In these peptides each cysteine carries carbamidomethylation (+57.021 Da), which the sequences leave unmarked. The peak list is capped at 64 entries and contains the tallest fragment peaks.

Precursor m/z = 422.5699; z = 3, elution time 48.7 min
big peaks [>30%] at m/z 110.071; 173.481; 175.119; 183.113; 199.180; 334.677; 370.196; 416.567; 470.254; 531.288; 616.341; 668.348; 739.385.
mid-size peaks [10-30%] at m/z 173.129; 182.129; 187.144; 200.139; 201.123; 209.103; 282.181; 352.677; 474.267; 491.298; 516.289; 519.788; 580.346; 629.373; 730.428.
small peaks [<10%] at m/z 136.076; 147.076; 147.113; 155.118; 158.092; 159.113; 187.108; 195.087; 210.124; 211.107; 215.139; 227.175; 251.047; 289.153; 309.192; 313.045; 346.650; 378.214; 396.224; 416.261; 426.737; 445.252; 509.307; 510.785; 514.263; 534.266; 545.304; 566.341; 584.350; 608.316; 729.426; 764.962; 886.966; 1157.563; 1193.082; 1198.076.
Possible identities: {"QVVSIAHGGLER": "99%"}
Theoretical neutral mass: 1264.6888 Da | Share of listed intensity explained: 64% | Cleavages seen: 8 of 11 | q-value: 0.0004 | Protein match: Glutamate--cysteine ligase (CHLRE_02g077100v5, A8IA77) | Protein positions: 421-432 | Measured neutral mass: 1264.688 Da
Labelled peaks:
- 110.071: immonium H
- 158.092: y1-NH3
- 159.113: internal VS-CO
- 173.129: internal SI-CO
- 175.119: y1
- 183.113: internal SI-H2O
- 187.108: internal VS
- 195.087: internal HG
- 200.139: a2
- 201.123: internal SI
- 209.103: internal AH
- 210.124: b2-H2O
- 211.107: b2-NH3
- 309.192: b3-H2O
- 334.677: y6^2
- 370.196: y7^2
- 396.224: b4-H2O
- 416.567: parent-H2O^3
- 426.737: y8^2
- 470.254: y9^2
- 474.267: y4
- 509.307: b5-H2O
- 510.785: y10-H2O^2
- 514.263: y5-NH3
- 519.788: y10^2
- 531.288: y5
- 580.346: b6-H2O
- 668.348: y6
- 739.385: y7

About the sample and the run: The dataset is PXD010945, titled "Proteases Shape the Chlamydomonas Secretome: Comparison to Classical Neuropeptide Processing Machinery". Material from Chlamydomonas reinhardtii was analysed. Sample details: material: soluble secretome of mating gametes; extract: SDS-PAGE gel slice, tryptic digest. The proteins underwent trypsin digestion. Acquisition details: instrument Orbitrap Fusion, fragmentation HCD.